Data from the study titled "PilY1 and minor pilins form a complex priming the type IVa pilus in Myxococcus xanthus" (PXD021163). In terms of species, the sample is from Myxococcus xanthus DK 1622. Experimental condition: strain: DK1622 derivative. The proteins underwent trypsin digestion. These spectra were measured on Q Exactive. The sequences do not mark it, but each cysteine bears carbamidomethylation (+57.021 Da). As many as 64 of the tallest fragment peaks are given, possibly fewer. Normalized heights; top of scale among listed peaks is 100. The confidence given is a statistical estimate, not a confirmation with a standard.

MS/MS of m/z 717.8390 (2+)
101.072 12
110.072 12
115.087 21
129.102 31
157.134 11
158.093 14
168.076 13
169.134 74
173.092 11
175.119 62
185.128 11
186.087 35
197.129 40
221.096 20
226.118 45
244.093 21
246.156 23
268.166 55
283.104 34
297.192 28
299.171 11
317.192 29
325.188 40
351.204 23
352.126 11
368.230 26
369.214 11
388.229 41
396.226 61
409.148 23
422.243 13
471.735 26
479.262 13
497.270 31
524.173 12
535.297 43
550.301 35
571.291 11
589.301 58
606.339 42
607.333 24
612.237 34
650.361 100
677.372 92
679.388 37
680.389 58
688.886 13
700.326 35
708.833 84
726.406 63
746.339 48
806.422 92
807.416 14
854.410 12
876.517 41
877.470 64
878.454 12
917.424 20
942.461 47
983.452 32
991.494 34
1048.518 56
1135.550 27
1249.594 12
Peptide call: QGNSGNAEAAFAAAR
Posterior probability: 0.99
Calculated monoisotopic mass: 1433.6648 Da | Precursor error: -0.9 ppm | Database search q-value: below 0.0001 | Order not fixed by the main ion series: Q1-G2, N6-A7
Matched peaks:
y1: 175.12
y2: 246.16
y3: 317.19
y4: 388.23
y5: 535.30
y6: 606.34
y7: 677.37
y8: 806.42
y10: 991.49
y11: 1048.52
y12: 1135.55
y13: 1249.59
b2: 186.09
b2-H2O: 168.08
b3-NH3: 283.10
b7-NH3: 612.24
a1: 101.07
a2: 158.09
precursor-H2O++: 708.83
Likely interfering peptide: SAARPAAGGDEPMPVGDEGGGVR (3+), giving y8 746.34, b10 854.41, y10 942.46, b11 983.45